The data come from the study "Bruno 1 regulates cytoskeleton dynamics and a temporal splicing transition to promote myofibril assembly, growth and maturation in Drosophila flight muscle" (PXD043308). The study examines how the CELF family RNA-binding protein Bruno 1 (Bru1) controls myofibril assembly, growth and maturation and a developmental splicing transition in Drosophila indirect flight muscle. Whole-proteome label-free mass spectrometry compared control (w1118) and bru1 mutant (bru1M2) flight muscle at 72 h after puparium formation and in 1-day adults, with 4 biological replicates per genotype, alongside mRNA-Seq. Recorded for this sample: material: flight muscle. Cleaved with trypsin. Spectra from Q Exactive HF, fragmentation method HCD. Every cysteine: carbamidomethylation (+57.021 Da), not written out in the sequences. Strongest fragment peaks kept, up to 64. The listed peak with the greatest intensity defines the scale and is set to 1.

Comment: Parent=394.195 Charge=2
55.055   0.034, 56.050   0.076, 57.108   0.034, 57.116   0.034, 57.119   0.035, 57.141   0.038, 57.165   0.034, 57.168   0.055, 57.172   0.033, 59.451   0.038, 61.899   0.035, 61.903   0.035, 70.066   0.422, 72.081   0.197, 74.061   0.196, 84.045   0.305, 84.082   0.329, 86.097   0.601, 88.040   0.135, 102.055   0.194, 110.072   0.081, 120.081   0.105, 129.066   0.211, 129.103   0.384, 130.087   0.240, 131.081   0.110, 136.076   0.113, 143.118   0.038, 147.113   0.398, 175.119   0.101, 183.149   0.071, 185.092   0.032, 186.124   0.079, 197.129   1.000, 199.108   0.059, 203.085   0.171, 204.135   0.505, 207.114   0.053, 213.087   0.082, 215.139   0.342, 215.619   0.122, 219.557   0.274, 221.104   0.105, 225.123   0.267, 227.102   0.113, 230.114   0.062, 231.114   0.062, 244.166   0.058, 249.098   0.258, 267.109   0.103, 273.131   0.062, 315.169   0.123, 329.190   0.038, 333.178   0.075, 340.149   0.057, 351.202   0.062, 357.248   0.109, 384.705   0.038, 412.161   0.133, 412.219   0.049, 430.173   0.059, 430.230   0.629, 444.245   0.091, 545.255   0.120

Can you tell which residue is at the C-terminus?
K = lysine.

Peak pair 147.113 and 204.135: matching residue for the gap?
Measured gap 57.022 versus residue mass 57.021: a match to glycine (G).

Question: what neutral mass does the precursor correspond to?
Computed: 786.375 Da. Method: (m/z − 1.00728) × 2.

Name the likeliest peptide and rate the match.
EIDPEGK, 98%

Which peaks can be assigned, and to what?
- 70.066: imm(P)
- 84.045: imm(E-18)
- 84.082: imm(K-17)
- 86.097: imm(L/I)
- 88.040: imm(D)
- 102.055: a1
- 129.103: y1-18
- 130.087: y1-17
- 147.113: y1
- 185.092: internal DP-28
- 186.124: y2-18
- 199.108: internal PE-28
- 204.135: y2
- 213.087: internal DP
- 215.139: a2
- 215.619: y4^2
- 225.123: b2-18
- 227.102: internal PE
- 273.131: y5^2
- 315.169: y3-18
- 333.178: y3
- 340.149: b3-18
- 412.219: y4-18
- 430.230: y4
- 545.255: y5

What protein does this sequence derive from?
Lamin Dm0 (Lam, P08928), residues 477 to 483.